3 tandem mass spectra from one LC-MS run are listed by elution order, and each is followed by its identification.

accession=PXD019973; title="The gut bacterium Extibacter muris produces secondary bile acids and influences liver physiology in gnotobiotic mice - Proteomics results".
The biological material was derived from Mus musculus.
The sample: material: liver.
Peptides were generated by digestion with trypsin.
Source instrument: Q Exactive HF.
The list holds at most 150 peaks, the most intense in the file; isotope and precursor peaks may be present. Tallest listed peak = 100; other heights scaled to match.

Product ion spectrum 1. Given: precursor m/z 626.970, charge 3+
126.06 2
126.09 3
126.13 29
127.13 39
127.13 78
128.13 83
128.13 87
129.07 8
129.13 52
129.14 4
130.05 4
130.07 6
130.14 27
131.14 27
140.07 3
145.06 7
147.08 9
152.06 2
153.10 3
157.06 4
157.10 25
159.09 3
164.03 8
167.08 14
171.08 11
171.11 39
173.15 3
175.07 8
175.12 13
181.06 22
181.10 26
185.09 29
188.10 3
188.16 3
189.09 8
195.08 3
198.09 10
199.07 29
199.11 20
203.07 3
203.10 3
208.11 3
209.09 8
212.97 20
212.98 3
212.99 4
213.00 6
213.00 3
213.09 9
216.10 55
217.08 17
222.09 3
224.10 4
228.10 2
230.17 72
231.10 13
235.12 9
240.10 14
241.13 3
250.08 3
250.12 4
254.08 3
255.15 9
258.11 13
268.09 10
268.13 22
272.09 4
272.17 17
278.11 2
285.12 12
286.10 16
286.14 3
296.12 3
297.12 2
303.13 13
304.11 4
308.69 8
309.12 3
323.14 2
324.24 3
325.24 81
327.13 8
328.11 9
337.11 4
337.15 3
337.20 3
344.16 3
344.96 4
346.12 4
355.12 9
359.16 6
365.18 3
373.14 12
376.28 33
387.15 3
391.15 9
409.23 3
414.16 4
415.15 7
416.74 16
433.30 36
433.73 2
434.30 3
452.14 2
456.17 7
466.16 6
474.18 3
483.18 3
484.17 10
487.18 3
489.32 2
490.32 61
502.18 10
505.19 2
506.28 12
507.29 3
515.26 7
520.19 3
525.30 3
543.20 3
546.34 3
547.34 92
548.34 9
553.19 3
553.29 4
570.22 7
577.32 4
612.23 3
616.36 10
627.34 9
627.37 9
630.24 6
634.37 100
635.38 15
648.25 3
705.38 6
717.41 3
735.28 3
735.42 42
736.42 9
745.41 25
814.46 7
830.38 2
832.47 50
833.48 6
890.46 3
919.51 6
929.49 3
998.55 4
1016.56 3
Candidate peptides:
#1 SQSSDTEQPSPTSGGGK[TMT6plex], very high
Backbone bonds with an ion: 13 of 16
Peak assignments:
376.28 y1
433.30 y2
490.32 y3
547.34 y4
634.37 y5
735.42 y6
832.47 y7
416.74 y7++
919.51 y8
1016.56 y9
216.10 b2
303.13 b3
505.19 b5
735.28 b7
616.36 y5-H2O
308.69 y5-H2O++
717.41 y6-H2O
814.46 y7-H2O
998.55 y9-H2O
198.09 b2-H2O
199.07 b2-NH3
285.12 b3-H2O
286.10 b3-NH3
373.14 b4-NH3
487.18 b5-H2O
188.10 a2
145.06 int(SG)
147.08 int(SS-CO)
157.06 int(SS-H2O)
157.10 int(PS-CO)
167.08 int(PS-H2O)
171.08 int(TS-H2O)
171.11 int(PT-CO)
175.07 int(SS)
181.10 int(PT-H2O)
185.09 int(PS)
189.09 int(TS)
199.11 int(PT)
203.07 int(SD)
203.10 int(TE-CO)
213.09 int(TE-H2O)
217.08 int(DT)
231.10 int(TE)
240.10 int(EQ-H2O)
258.11 int(EQ)
268.13 int(SPT-H2O)
286.14 int(SPT)
304.11 int(SDT)
328.11 int(DTE-H2O)
346.12 int(DTE)
359.16 int(TEQ)
391.15 int(SSDT)
474.18 int(DTEQ)
230.17 cleaved tag
126.13 tag reporter
127.13 tag reporter
127.13 tag reporter
128.13 tag reporter
128.13 tag reporter
129.13 tag reporter
129.14 tag reporter
130.14 tag reporter
131.14 tag reporter
434.30 y2 13C
548.34 y4 13C
635.38 y5 13C
736.42 y6 13C
833.48 y7 13C

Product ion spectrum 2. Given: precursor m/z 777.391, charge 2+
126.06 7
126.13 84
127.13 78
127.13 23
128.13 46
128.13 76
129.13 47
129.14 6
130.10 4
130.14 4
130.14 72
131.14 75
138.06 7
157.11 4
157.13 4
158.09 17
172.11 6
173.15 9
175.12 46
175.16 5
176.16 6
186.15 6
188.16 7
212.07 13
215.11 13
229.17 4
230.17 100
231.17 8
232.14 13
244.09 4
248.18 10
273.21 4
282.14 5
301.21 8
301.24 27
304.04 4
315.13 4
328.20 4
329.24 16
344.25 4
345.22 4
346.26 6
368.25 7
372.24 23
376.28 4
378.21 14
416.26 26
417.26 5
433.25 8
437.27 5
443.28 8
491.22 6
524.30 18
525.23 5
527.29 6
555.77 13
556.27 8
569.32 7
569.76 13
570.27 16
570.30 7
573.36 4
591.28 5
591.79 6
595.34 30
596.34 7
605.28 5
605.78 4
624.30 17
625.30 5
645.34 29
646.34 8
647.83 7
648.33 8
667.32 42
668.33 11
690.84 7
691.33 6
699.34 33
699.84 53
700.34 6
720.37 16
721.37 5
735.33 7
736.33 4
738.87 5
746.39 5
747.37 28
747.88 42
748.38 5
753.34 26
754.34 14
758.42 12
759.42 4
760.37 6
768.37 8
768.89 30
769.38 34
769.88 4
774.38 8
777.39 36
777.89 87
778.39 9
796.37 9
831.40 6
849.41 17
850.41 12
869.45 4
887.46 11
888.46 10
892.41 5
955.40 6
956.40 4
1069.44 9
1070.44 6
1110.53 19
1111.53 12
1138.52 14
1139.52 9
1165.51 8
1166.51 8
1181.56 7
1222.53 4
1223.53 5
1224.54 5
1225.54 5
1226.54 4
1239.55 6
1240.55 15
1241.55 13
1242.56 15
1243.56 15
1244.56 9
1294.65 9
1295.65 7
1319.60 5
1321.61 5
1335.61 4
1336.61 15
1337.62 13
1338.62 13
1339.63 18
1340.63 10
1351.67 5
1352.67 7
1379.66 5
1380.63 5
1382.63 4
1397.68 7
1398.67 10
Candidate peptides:
#1 [TMT6plex]-VNSDEVGGEALGR plus a sodium ion in place of a proton (+21.982 Da), site not determined, high
Peak assignments:
175.12 y1
232.14 y2
345.22 y3
416.26 y4
758.42 y8
887.46 y9
1225.54 y12
329.24 b1
443.28 b2
667.32 b4
796.37 b5
1138.52 b9
1379.66 b12
157.11 y1-H2O
158.09 y1-NH3
215.11 y2-NH3
328.20 y3-NH3
527.29 y5-H2O
869.45 y9-H2O
301.24 a1
768.37 a5
1110.53 a9
1351.67 a12
777.39 parent++
244.09 int(GGE)
315.13 int(GGEA)
230.17 cleaved tag
126.13 tag reporter
127.13 tag reporter
127.13 tag reporter
128.13 tag reporter
128.13 tag reporter
129.13 tag reporter
129.14 tag reporter
130.14 tag reporter
130.14 tag reporter
131.14 tag reporter
231.17 cleaved tag 13C
417.26 y4 13C
668.33 b4 13C
759.42 y8 13C
888.46 y9 13C
1111.53 a9 13C
1139.52 b9 13C
1226.54 y12 13C
1352.67 a12 13C

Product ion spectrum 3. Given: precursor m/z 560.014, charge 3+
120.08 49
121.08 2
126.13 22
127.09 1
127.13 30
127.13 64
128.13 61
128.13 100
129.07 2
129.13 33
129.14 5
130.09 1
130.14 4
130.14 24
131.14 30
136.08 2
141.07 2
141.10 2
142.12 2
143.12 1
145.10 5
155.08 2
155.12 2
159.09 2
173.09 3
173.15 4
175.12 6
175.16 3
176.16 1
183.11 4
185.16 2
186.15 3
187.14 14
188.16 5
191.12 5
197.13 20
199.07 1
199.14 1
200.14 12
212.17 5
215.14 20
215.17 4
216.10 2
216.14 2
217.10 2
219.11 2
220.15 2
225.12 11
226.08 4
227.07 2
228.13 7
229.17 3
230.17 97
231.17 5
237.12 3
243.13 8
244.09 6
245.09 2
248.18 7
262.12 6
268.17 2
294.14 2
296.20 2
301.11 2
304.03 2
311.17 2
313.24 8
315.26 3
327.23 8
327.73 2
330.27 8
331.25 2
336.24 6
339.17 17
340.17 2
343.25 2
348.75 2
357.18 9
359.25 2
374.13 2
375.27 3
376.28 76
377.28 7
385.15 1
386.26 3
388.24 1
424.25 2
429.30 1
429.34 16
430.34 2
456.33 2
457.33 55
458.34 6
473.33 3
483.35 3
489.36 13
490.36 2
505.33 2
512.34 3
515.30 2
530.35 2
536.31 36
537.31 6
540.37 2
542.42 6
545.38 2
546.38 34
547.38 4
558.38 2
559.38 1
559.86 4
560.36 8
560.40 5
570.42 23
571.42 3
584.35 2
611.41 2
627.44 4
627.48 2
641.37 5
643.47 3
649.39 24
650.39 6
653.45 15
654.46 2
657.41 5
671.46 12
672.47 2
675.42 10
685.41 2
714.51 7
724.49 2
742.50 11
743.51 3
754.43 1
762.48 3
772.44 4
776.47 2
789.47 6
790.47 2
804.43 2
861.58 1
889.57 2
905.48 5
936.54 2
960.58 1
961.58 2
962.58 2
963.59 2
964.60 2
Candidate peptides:
#1 K[TMT6plex]VITAFNEGLK[TMT6plex], very high
Backbone bonds with an ion: 9 of 10
Peak assignments:
376.28 y1
489.36 y2
546.38 y3
675.42 y4
789.47 y5
936.54 y6
457.33 b2
570.42 b3
671.46 b4
336.24 b4++
742.50 b5
889.57 b6
359.25 y1-NH3
657.41 y4-H2O
772.44 y5-NH3
653.45 b4-H2O
327.23 b4-H2O++
724.49 b5-H2O
330.27 a1
429.34 a2
542.42 a3
643.47 a4
714.51 a5
861.58 a6
145.10 int(TA-CO)
155.08 int(TA-H2O)
173.09 int(TA)
187.14 int(IT-CO)
191.12 int(AF-CO)
197.13 int(IT-H2O)
215.14 int(IT)
216.10 int(NE-CO)
219.11 int(AF)
226.08 int(NE-H2O)
244.09 int(NE)
262.12 int(FN)
301.11 int(NEG)
120.08 immonium F
230.17 cleaved tag
126.13 tag reporter
127.13 tag reporter
127.13 tag reporter
128.13 tag reporter
128.13 tag reporter
129.13 tag reporter
129.14 tag reporter
130.14 tag reporter
130.14 tag reporter
131.14 tag reporter
121.08 immonium F 13C
216.14 int(IT) 13C
231.17 cleaved tag 13C
327.73 b4-H2O++ 13C
377.28 y1 13C
430.34 a2 13C
458.34 b2 13C
490.36 y2 13C
547.38 y3 13C
571.42 b3 13C
654.46 b4-H2O 13C
672.47 b4 13C
743.51 b5 13C
790.47 y5 13C